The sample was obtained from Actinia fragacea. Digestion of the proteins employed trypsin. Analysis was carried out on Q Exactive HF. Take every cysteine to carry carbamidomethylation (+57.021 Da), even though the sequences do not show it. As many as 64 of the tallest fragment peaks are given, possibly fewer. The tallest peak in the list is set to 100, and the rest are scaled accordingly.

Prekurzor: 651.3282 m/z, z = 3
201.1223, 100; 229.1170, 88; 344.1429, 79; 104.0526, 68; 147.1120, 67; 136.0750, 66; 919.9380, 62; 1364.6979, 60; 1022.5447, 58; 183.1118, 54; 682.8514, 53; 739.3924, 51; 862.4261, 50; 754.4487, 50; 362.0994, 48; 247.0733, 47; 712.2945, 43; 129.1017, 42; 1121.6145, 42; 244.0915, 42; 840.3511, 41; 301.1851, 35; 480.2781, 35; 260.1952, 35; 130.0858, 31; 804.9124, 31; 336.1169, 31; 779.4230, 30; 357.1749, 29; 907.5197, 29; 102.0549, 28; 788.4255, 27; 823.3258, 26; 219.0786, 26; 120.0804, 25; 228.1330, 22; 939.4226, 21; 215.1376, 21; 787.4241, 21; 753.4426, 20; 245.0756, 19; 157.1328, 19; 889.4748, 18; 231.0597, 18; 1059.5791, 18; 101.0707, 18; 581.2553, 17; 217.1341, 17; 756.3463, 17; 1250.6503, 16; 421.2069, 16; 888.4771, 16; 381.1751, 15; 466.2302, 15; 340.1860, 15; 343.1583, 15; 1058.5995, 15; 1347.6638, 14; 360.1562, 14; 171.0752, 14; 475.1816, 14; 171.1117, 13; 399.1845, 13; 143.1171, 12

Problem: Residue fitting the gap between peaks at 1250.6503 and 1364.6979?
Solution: A residue mass of 114.0429, that of asparagine (N), matches the observed gap of 114.0476.

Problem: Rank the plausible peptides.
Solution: LDDMINEVDKEGLGYIK
Chance of being right: 99%

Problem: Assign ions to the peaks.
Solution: 102.05 immonium E; 104.05 immonium M; 129.10 y1-H2O; 130.09 y1-NH3; 136.08 immonium Y; 143.12 internal GL-CO; 147.11 y1; 171.11 internal GL; 201.12 a2; 219.08 internal DM-CO; 228.13 internal IN; 229.12 b2; 231.06 internal DD; 244.09 internal NE; 247.07 internal DM; 260.20 y2; 343.16 internal NEV; 344.14 b3; 357.17 internal INE; 360.16 internal DMI; 362.10 internal DDM; 475.18 b4; 480.28 y4; 682.85 y12^2; 739.39 y13^2; 756.35 b14-H2O^2; 779.42 y7; 804.91 y14^2; 862.43 y15^2; 907.52 y8; 919.94 y16^2; 1022.54 y9; 1121.61 y10; 1250.65 y11; 1347.66 y12-NH3; 1364.70 y12

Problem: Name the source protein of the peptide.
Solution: Calmodulin-like protein 12 (LOC116305655, A0A6P8IVY0, Actinia tenebrosa), residues 230 to 246.

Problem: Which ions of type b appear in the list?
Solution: b2, b3 and b4.

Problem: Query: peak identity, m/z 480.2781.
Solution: The ion y4 gives the peak at m/z 480.2781; it corresponds to the last 4 residues (GYIK), charge 1+.